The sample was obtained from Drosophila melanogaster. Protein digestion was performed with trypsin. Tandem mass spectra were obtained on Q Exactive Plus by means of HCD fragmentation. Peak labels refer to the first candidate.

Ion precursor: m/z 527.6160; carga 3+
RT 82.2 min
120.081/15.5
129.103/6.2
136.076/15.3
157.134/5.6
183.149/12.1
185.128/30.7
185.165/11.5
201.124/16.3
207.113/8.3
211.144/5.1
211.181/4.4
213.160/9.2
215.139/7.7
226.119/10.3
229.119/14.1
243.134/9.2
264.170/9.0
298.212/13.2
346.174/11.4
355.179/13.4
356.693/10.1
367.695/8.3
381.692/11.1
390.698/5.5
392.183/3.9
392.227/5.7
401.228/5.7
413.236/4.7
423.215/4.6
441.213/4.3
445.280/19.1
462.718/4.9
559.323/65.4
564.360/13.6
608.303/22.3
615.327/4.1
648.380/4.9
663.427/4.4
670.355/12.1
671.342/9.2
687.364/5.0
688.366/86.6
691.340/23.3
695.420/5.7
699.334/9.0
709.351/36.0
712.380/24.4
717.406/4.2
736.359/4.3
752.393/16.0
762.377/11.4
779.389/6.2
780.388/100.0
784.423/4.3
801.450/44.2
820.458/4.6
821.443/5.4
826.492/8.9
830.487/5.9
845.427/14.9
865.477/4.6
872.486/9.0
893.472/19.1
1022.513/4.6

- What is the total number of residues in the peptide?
  It has 13 residues.

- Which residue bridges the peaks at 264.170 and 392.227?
  Difference 128.057, in line with glutamine (Q) (residue mass 128.059).

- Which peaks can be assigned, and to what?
    185.128 y1 +R(+10.01)
  298.212 y2 +I
  445.280 y3 +F
  559.323 y4 +N
  688.366 y5 +E
  801.450 y6 +L
  401.228 y6^2+
  872.486 y7 +A
  264.170 b2 +R(+10.01)P
  392.227 b3 +Q
  608.303 b5 +TD
  709.351 b6 +T
  355.179 b6^2+
  780.388 b7 +A
  390.698 b7^2+
  893.472 b8 +L
  1022.513 b9 +E
  670.355 y5-18
  671.342 y5-17
  784.423 y6-17
  691.340 b6-18
  346.174 b6-18^2+
  762.377 b7-18
  381.692 b7-18^2+
  752.393 a7
  865.477 a8
  215.139 internal LE-28
  226.119 internal PQ
  243.134 internal LE
  120.081 imm F

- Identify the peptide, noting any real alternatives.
  R(+10.01)PQTDTALENFIR(+10.01)
Match confidence: 99%
Not ruled out: none found

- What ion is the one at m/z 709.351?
  Peak m/z 709.351 -> b6: the first 6 residues (RPQTDT), charge 1+.

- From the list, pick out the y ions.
  y1, y2, y3, y4, y5, y6 and y7.